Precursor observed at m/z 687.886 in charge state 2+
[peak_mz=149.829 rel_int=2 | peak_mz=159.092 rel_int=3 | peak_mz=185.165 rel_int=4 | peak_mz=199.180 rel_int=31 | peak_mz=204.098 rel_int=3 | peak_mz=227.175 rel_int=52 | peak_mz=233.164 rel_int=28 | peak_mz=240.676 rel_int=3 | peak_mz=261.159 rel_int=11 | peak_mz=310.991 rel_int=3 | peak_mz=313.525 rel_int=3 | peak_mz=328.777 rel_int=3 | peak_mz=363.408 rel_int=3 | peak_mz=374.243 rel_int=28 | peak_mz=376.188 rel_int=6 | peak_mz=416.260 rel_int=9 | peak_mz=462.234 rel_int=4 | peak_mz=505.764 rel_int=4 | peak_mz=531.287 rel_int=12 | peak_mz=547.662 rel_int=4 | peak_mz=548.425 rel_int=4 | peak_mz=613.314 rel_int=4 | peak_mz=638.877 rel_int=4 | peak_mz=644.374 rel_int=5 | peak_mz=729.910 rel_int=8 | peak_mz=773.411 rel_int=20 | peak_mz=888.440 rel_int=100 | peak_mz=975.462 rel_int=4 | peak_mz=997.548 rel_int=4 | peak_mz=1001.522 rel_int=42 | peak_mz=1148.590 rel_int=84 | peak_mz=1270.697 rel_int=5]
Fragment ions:
416.260 y4
531.287 y5
644.374 y6
773.411 y7
888.440 y8
1001.522 y9
1148.590 y10
227.175 b2
374.243 b3
199.180 a2
233.164 internal LF-CO
261.159 internal LF
376.188 internal FID
Sequences that fit: {"ILFIDEIDAIGR": "99%"}
Mods: none; Molecular formula: C63H103N15O19; Matched intensity: 86%; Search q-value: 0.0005; Protein: Mitochondrial inner membrane m-AAA protease component AFG3L1 (Afg3l1, Q920A7); Protein's organism: Mus musculus; Precursor neutral mass: 1373.757 Da; Specificity: one end was not made by the enzyme

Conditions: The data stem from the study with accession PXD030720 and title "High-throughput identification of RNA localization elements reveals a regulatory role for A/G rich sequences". Biological source: Mus musculus. Sample details: material: RNA pull-down eluate from differentiated neuronal cell lysate; extract: desthiobiotinylated RNA affinity purification. Peptides were produced with trypsin as the protease. The peptides were measured on Q Exactive HF. Peaks come from MaxQuant's processed lists, in which most multiply charged fragments are given as 1+.